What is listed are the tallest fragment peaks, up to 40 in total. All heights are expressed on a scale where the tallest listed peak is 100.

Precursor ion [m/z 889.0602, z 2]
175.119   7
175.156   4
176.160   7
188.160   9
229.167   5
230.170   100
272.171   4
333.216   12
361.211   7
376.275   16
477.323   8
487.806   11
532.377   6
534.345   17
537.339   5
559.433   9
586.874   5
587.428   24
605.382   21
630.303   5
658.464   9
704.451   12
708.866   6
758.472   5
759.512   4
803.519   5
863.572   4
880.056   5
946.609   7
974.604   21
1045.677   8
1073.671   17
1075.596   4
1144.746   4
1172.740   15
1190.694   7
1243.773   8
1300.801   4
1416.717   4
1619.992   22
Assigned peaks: 376.28 is y1, 477.32 is y2, 534.35 is y3, 605.38 is y4, 704.45 is y5, 803.52 is y6, 1190.69 is y10, 587.43 is b1, 658.46 is b2, 759.51 is b3, 974.60 is b5, 487.81 is b5++, 1073.67 is b6, 537.34 is b6++, 1172.74 is b7, 586.87 is b7++, 1243.77 is b8, 1300.80 is b9, 559.43 is a1, 946.61 is a5, 1045.68 is a6, 1144.75 is a7, 880.06 is precursor-H2O++, 230.17 is cleaved tag
Peptide call: (+229.16)-K(+229.16)ATSQVVAGTK(+229.16)
Posterior probability: 0.99
Precursor mass error: -1.1 ppm
Intensity explained: 76%
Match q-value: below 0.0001
Source protein: Kininogen-1 (Kng1, O08677)
Residues: 305-315
Stretches of unproven order: S4-Q5

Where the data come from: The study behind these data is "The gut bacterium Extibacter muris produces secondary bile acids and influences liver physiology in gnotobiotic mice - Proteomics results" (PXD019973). The specimen is from Mus musculus. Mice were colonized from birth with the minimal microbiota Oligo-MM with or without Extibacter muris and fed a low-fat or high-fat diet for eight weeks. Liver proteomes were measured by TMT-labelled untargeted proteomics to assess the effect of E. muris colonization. Conditions of this sample: material: liver. Protease used: trypsin. Measured on Q Exactive HF.